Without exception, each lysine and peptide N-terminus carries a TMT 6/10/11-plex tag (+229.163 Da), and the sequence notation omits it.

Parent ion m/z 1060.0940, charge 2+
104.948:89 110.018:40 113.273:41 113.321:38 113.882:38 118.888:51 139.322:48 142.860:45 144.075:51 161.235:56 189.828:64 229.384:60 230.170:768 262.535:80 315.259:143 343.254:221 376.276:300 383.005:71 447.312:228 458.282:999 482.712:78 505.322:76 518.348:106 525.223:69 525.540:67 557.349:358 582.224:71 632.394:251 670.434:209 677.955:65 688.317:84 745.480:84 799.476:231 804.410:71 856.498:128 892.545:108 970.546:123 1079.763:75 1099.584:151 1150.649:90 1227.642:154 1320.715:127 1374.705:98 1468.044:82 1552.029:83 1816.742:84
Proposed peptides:
#1 IDVLEGNEQFINAAK - firm
Chemical formula: C89[13C]8H157N21[15N]2O29
Precursor error: +0.4 ppm
Intensity explained: 73%
Cleavages seen: 14 of 14
Taxon: Sus scrofa
Stretches of unproven order: none
Fragment ions: 230.170 is tag ion | 315.259 is a_1 | 343.254 is b_1 | 376.276 is y_1 | 447.312 is y_2 | 458.282 is b_2 | 518.348 is y_3 | 557.349 is b_3 | 632.394 is y_4 | 670.434 is b_4 | 745.480 is y_5 | 799.476 is b_5 | 856.498 is b_6 | 892.545 is y_6 | 970.546 is b_7 | 1099.584 is b_8 | 1227.642 is b_9 | 1320.715 is y_10 | 1374.705 is b_10

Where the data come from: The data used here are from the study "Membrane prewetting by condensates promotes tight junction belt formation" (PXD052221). The sample was obtained from Canis lupus familiaris. Conditions of this sample: strain: MDCK-II. The proteins were cleaved with trypsin. Instrument: Orbitrap Fusion Lumos.